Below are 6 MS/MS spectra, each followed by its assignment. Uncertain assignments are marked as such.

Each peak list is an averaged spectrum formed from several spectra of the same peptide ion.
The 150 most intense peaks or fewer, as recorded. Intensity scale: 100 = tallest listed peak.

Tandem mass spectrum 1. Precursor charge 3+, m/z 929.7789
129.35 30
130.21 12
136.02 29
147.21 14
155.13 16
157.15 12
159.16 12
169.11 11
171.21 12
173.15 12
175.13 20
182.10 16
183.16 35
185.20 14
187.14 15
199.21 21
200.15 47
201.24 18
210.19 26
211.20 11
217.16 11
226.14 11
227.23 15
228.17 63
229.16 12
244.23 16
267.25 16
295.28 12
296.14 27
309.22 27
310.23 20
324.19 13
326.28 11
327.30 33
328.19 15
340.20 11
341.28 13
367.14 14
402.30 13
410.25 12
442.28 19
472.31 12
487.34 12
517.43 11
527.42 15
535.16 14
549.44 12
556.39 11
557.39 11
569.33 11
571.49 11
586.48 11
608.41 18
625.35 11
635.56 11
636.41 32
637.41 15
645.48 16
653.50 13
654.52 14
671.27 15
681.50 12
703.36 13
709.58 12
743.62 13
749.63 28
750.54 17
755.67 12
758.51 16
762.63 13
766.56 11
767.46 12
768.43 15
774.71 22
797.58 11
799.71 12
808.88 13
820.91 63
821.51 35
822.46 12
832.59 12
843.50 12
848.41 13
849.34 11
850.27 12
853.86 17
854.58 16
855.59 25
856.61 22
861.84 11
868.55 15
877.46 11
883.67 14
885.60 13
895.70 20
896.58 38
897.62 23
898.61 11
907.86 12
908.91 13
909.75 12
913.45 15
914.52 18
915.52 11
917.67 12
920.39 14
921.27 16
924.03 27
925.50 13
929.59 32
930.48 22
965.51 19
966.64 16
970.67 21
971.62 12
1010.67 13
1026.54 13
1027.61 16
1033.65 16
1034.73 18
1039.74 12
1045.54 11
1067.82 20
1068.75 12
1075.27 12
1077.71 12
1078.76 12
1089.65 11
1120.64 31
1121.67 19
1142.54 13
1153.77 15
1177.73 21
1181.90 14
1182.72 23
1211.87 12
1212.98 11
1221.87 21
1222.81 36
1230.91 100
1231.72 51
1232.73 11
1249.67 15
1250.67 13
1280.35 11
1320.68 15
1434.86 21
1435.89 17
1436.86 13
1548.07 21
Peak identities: 175.13 -> y1 +R, 402.30 -> y3 +VQ, 549.44 -> y4 +F, 636.41 -> y5 +S, 749.63 -> y6 +L, 896.58 -> y7 +F, 1033.65 -> y8 +H, 1120.64 -> y9 +S, 1249.67 -> y10 +E, 1320.68 -> y11 +A, 1434.86 -> y12 +N, 774.71 -> y13++ +L, 895.70 -> y15++ +LE, 1010.67 -> y17++ +N[Deamidated]D, 1182.72 -> y21++, 1230.91 -> y22++ +P, 821.51 -> y22+++, 228.17 -> b2 +QV, 327.30 -> b3 +V, 768.43 -> b8, 157.15 -> y1-H2O, 210.19 -> b2-H2O, 309.22 -> b3-H2O, 200.15 -> a2, 625.35 -> a7 or y10++, 637.41 -> y5 M+1, 750.54 -> y6 M+1, 897.62 -> y7 M+1, 1121.67 -> y9 M+1, 1250.67 -> y10 M+1, 1435.89 -> y12 M+1
Peptide candidates:
* QVVPGGDDN[Deamidated]DLELNAESHFLSFVQR - 70%
* QVVPGGDDNDLELN[Deamidated]AESHFLSFVQR - 25%
Same sequence; the site is what is uncertain.

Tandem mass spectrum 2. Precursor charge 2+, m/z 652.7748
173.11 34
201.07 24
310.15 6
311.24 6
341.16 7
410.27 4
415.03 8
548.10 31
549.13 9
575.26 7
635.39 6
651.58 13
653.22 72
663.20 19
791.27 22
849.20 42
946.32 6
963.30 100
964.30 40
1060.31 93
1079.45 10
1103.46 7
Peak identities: 548.10 -> y4, 663.20 -> y5 +D, 791.27 -> y7 +GA, 963.30 -> y9 +DG, 1060.31 -> y10 +P, 946.32 -> y9-NH3, 549.13 -> y4 M+1, 964.30 -> y9 M+1
Peptide candidates:
* MLPDGGADDEER - 90%
PTMs: none

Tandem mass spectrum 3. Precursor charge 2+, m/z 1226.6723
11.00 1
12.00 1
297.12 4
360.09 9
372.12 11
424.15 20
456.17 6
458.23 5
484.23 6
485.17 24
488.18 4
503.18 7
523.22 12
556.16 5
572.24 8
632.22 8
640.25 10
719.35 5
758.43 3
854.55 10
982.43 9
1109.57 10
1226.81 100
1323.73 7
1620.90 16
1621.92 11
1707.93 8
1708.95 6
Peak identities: 424.15 -> y3 +YNK, 523.22 -> y4 +V, 1109.57 -> y9, 1323.73 -> y11 +VD, 719.35 -> y12++ +L, 1620.90 -> y14 +PS, 1707.93 -> y15 +S, 854.55 -> y15++, 485.17 -> b4, 1621.92 -> y14 M+1, 1708.95 -> y15 M+1
Peptide candidates:
* LELELFSPSLVDKPYVVVYNK - 90%
PTMs: none

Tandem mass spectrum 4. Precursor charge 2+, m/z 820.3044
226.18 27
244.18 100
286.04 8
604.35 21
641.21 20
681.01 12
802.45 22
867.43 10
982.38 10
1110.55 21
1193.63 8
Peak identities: 244.18 -> y2 +PK, 604.35 -> y5 +NVM[Oxidation], 1110.55 -> y9, 226.18 -> y2-H2O, 641.21 -> b5-H2O
Peptide candidates:
* QS[Phospho]SM[Oxidation]EDFDNVM[Oxidation]PK - 50%
* QSS[Phospho]M[Oxidation]EDFDNVM[Oxidation]PK - 40%
Same sequence; the site is what is uncertain.

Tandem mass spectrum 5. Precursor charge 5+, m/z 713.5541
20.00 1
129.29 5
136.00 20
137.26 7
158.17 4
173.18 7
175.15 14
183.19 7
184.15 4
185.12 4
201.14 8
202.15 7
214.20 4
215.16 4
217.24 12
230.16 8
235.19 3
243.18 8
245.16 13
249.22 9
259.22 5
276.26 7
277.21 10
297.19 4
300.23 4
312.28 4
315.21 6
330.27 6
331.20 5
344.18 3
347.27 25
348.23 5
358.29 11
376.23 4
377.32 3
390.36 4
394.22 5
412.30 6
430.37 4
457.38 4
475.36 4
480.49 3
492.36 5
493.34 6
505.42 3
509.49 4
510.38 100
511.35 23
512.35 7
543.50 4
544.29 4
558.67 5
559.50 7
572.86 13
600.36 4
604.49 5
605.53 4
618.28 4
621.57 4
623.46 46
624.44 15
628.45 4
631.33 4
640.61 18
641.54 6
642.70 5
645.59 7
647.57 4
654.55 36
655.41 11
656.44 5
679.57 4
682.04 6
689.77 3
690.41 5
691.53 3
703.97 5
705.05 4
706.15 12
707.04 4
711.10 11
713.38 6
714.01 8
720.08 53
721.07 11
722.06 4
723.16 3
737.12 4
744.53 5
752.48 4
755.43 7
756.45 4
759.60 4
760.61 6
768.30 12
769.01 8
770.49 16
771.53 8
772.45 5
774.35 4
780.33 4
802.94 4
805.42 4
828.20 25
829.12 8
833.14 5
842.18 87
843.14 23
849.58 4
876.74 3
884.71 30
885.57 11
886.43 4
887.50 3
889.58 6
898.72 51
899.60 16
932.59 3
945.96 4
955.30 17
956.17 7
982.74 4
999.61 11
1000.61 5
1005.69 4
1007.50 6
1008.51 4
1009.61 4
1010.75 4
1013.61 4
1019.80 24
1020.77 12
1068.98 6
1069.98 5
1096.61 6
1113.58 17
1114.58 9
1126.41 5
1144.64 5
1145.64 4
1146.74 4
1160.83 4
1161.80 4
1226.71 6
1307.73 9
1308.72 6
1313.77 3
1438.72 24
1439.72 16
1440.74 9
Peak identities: 175.15 -> y1 +R, 276.26 -> y2 +T, 347.27 -> y3 +A, 510.38 -> y4 +Y, 623.46 -> y5 +I, 770.49 -> y6 +F, 999.61 -> y8 +DN, 1113.58 -> y9 +N, 1226.71 -> y10 +L, 1313.77 -> y11 +S, 277.21 -> b2 +LY, 390.36 -> b3 +I, 755.43 -> b6 +LDH, 1007.50 -> b8 +HD, 1144.64 -> b9 +H, 572.86 -> b9++, 1307.73 -> b10 +Y, 654.55 -> b10++, 1438.72 -> b11 +M, 720.08 -> b11++, 768.30 -> b12++ +P, 842.18 -> b13++ +F, 898.72 -> b14++ +L, 955.30 -> b15++ +I, 1019.80 -> b16++ +E, 158.17 -> y1-NH3, 330.27 -> y3-NH3, 492.36 -> y4-H2O, 493.34 -> y4-NH3, 752.48 -> y6-H2O, 600.36 -> b5-H2O, 249.22 -> a2, 884.71 -> y7 or y15++, 136.00 -> Y immonium, 511.35 -> y4 M+1, 624.44 -> y5 M+1, 756.45 -> b6 M+1, 771.53 -> y6 M+1, 1000.61 -> y8 M+1, 1008.51 -> b8 M+1, 1114.58 -> y9 M+1, 1145.64 -> b9 M+1, 1308.72 -> b10 M+1, 1439.72 -> b11 M+1
Peptide candidates:
* LYILDHHDHYMPFLIEVNSLNDNFIYATR - 99%
PTMs: none

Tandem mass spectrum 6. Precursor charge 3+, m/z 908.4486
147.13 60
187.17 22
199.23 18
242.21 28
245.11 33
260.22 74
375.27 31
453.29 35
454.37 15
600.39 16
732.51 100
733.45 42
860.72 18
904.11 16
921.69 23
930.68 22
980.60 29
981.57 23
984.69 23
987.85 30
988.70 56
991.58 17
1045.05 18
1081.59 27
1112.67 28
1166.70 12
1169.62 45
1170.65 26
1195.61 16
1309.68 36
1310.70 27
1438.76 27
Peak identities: 147.13 -> y1 +K, 260.22 -> y2 +L, 375.27 -> y3 +D, 732.51 -> y6 +PFI, 984.69 -> y8 +HD, 1112.67 -> y10 +AG, 1169.62 -> y11 +G, 921.69 -> y17++, 242.21 -> b2 +QL, 453.29 -> b4-NH3, 600.39 -> b5-NH3, 1081.59 -> b9-NH3, 1309.68 -> b11-NH3, 1045.05 -> b19++ or y19-H2O++, 733.45 -> y6 M+1, 1170.65 -> y11 M+1, 1310.70 -> b11-NH3 M+1
Peptide candidates:
* QLLDFQHDTIDEVGAGHDPFIDLK - 90%
PTMs: none

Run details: The sample under study is from Zea mays. The data were collected using HCD fragmentation. Low-resolution MS/MS; allow 0.5 m/z on fragment masses.